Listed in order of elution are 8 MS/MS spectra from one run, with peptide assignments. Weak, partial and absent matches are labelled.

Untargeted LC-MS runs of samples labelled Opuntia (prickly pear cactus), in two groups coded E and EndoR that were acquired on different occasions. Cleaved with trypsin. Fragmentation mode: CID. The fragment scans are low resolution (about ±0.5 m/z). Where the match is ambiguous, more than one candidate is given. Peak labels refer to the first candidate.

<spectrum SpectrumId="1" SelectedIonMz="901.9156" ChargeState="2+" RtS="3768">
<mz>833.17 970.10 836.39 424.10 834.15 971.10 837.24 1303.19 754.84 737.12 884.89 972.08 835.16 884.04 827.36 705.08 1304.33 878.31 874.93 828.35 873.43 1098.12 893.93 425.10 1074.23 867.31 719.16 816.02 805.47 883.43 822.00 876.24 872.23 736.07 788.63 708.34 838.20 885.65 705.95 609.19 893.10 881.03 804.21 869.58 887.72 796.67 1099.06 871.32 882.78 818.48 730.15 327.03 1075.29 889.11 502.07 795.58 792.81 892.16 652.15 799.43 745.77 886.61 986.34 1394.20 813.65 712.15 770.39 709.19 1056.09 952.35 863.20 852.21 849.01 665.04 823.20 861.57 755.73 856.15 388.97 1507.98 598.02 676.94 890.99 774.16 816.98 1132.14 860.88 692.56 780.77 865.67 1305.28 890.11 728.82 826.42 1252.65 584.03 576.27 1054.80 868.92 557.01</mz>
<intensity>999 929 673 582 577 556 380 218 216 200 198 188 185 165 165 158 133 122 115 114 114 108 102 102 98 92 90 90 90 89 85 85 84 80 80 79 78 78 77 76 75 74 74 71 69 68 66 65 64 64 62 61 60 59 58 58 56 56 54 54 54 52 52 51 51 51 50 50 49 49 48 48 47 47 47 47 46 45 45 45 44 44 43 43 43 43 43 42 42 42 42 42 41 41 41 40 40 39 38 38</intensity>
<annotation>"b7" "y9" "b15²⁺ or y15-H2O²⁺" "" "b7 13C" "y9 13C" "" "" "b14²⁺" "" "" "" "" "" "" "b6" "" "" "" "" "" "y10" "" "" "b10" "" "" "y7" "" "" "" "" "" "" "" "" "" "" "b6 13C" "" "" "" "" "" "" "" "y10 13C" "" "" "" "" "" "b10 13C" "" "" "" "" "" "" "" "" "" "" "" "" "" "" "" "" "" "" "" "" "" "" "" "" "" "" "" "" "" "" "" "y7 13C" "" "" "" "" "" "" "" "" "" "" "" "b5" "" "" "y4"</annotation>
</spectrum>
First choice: LHPDLEQPGSGDFDYI (high, 99%)
Calculated monoisotopic mass: 1801.8159 Da

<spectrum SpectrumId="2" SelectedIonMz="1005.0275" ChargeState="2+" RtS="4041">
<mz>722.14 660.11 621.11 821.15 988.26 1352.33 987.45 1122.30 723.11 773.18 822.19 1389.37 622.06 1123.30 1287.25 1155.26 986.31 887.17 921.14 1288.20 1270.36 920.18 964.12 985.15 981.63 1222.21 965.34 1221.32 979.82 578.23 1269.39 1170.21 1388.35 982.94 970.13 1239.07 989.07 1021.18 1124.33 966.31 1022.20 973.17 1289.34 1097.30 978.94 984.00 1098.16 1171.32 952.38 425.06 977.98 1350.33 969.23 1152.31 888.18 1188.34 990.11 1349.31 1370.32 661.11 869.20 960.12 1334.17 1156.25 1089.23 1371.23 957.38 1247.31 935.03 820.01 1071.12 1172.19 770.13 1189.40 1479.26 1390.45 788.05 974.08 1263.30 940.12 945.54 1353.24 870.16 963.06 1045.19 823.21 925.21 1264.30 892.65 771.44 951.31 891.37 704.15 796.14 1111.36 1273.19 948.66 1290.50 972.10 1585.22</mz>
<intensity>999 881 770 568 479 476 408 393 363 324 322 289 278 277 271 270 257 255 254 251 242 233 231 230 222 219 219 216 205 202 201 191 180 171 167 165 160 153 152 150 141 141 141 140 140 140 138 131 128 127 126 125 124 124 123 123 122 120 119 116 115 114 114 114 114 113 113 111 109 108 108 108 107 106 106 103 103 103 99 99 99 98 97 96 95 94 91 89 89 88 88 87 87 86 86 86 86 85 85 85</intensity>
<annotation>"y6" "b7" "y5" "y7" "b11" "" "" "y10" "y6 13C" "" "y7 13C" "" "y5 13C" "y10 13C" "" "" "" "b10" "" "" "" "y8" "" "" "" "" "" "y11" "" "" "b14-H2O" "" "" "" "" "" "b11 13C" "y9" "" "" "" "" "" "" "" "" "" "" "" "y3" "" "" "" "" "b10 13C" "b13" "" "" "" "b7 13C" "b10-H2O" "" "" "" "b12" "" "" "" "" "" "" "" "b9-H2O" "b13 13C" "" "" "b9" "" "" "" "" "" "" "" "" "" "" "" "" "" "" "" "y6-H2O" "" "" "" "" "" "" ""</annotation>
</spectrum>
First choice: SAVSSVEGAVTTVVTPVYDK (high, 99%)
Calculated monoisotopic mass: 2008.0365 Da

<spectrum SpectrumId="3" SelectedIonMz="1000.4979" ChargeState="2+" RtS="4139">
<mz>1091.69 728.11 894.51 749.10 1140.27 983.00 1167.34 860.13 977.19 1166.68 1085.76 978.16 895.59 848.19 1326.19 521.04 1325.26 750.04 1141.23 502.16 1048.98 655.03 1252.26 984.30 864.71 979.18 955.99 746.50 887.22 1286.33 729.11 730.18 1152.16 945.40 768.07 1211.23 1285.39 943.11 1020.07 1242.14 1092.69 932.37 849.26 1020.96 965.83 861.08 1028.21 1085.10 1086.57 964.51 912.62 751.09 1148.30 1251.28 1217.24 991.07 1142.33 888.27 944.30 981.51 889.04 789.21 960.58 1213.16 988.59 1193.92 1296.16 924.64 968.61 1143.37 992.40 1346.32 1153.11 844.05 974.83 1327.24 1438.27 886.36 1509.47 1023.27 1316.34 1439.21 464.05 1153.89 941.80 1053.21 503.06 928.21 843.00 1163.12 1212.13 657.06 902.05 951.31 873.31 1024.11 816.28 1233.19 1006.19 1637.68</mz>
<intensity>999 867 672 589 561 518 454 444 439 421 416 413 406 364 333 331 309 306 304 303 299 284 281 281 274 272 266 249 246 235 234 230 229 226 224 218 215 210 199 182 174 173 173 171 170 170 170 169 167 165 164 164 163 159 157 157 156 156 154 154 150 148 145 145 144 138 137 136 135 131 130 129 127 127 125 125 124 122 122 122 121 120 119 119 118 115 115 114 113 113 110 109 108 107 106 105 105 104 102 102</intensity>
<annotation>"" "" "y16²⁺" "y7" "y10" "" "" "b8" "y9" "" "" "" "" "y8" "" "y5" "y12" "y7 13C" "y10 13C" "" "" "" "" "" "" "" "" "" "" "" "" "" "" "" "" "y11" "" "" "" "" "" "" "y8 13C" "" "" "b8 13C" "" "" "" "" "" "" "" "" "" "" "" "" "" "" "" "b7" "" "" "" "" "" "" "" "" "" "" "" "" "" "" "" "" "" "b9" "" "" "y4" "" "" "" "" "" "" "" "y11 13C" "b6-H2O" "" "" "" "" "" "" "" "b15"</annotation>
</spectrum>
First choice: VIFSDINAYEVDLGTESK (high, 99%)
Calculated monoisotopic mass: 1998.9786 Da

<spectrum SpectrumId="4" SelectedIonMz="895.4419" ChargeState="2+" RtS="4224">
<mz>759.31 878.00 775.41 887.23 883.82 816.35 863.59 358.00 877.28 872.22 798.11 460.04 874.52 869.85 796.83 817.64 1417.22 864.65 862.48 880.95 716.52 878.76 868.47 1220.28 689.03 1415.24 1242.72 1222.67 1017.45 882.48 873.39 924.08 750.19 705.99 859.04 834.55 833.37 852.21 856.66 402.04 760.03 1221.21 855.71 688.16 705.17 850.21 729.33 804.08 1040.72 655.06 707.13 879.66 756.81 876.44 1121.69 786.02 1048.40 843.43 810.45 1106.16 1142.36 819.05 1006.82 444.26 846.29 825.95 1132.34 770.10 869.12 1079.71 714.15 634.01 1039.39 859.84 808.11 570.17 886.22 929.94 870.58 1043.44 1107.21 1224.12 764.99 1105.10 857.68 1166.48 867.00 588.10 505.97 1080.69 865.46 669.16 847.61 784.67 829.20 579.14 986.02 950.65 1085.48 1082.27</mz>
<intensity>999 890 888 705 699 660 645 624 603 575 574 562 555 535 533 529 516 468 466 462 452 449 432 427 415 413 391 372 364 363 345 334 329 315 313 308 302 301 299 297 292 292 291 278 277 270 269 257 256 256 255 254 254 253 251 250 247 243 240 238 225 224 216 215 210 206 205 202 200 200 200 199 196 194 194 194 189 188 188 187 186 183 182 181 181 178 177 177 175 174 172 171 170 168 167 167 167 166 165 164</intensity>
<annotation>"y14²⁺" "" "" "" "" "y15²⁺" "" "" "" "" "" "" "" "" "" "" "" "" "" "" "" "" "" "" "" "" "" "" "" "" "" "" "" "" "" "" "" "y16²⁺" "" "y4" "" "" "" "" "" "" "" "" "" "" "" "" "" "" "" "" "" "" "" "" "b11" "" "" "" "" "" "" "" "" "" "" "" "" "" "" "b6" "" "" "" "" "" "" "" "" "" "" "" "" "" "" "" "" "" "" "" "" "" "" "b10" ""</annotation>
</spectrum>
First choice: SANPTVDDWVGVFSPAK (fairly high, 95%)
Calculated monoisotopic mass: 1788.8683 Da

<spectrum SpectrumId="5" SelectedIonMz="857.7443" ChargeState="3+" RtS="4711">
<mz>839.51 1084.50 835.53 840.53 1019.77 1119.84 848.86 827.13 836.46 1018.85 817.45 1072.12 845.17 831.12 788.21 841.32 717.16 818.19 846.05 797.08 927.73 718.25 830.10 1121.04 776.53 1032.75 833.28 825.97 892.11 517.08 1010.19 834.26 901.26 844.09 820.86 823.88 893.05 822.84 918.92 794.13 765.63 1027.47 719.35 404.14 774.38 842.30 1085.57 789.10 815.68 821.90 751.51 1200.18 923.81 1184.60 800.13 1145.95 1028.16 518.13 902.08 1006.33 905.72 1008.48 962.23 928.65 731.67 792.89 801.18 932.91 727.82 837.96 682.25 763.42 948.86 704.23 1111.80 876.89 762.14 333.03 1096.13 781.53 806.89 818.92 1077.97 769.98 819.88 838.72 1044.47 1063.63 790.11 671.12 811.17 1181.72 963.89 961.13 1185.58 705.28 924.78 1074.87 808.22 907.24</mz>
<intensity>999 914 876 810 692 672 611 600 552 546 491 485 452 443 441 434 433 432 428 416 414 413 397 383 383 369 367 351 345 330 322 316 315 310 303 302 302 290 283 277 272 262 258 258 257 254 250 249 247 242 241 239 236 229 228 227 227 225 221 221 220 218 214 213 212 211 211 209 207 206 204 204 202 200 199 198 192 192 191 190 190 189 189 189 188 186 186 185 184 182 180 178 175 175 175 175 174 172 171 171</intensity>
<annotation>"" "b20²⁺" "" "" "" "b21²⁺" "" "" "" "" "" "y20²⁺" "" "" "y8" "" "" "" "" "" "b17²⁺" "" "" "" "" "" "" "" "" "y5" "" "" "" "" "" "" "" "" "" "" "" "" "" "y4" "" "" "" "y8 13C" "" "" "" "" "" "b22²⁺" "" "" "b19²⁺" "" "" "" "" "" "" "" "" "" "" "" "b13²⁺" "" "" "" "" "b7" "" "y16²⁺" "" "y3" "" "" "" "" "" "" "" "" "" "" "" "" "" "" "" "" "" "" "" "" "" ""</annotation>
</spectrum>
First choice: DTLVM(+15.99)GADNYQTESEIASLLAEGK (fairly high, 90%)
Calculated monoisotopic mass: 2570.2058 Da

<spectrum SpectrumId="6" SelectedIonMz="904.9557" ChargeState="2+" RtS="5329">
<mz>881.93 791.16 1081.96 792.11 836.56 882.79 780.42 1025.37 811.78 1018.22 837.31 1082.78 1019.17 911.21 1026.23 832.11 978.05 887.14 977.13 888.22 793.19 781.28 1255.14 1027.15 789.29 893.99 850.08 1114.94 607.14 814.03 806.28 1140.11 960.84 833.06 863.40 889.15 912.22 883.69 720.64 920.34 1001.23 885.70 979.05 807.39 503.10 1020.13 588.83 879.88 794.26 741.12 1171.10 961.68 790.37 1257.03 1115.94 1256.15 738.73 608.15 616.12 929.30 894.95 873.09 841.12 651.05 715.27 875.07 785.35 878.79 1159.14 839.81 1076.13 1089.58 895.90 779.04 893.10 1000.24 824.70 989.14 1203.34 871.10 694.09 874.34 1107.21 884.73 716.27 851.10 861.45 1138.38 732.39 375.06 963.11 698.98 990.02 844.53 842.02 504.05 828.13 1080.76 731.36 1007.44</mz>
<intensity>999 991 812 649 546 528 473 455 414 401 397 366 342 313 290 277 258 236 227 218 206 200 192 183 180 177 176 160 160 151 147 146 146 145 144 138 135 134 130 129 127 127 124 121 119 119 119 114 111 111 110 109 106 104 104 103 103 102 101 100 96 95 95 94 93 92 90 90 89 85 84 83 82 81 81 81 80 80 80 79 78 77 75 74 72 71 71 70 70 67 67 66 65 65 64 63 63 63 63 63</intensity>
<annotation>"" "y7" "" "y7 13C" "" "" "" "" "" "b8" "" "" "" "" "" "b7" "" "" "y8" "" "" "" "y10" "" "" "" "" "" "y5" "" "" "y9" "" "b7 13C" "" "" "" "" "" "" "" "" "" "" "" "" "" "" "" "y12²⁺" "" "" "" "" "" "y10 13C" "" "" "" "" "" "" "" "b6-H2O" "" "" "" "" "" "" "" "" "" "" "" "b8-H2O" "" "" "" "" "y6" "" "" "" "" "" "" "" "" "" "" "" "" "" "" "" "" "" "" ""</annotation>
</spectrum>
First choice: EVVLLDYWPSPFGMR (fairly high, 90%)
Calculated monoisotopic mass: 1807.8967 Da

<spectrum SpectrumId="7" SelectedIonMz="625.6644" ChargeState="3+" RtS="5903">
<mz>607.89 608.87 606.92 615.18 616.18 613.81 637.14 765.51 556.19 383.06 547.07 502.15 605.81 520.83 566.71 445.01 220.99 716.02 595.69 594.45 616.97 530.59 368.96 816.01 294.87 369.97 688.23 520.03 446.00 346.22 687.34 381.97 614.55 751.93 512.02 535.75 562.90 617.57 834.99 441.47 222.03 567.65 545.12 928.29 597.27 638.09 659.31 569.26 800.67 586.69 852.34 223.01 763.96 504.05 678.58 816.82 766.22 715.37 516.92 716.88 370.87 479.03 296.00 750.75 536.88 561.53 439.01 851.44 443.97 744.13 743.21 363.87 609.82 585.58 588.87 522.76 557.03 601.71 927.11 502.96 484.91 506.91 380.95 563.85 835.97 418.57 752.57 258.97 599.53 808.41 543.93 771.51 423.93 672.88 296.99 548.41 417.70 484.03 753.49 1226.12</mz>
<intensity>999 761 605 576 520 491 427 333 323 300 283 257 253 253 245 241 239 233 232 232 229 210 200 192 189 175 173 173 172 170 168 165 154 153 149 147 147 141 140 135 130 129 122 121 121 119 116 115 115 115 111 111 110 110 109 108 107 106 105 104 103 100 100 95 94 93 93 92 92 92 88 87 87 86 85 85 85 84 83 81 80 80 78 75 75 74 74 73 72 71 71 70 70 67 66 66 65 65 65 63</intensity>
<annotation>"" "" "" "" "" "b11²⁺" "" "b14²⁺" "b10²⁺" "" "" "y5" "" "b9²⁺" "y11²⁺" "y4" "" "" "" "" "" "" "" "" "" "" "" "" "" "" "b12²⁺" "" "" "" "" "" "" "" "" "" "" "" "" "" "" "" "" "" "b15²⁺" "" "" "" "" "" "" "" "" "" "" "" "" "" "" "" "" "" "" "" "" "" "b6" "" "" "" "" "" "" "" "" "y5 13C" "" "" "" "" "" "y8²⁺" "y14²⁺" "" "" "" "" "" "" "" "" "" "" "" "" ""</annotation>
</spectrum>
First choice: ELEELEALLADFGVAQK (fairly high, 90%)
Calculated monoisotopic mass: 1873.9673 Da

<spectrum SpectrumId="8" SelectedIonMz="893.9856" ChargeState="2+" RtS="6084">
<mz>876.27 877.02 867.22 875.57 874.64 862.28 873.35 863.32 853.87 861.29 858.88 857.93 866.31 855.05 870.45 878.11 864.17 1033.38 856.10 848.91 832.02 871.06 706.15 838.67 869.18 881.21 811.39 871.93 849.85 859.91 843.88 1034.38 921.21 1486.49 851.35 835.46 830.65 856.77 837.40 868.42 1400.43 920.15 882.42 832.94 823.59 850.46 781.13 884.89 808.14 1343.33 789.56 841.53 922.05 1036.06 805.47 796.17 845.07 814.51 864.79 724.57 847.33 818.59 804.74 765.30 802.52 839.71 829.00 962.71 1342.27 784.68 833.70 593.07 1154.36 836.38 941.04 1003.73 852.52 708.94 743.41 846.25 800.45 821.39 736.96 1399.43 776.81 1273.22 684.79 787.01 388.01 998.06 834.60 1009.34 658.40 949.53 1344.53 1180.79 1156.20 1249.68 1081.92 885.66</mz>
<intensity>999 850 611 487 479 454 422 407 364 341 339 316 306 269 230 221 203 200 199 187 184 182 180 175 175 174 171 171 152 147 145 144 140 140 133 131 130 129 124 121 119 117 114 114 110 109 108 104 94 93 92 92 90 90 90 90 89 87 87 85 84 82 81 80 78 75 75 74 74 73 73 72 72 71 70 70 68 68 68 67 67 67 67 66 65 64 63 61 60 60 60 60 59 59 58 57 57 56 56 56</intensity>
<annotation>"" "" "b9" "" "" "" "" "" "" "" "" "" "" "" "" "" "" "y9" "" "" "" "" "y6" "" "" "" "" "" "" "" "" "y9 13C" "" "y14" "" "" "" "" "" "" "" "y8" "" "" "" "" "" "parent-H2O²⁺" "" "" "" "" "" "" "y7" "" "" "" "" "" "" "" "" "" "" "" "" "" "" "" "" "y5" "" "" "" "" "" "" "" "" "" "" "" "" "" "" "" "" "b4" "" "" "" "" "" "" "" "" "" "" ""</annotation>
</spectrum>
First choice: NGESGPVLLDVLEGFLK (medium, 75%); or NGDSGPLLLDVLEGFLK (very low, 15%)
Different peptides fit this precursor.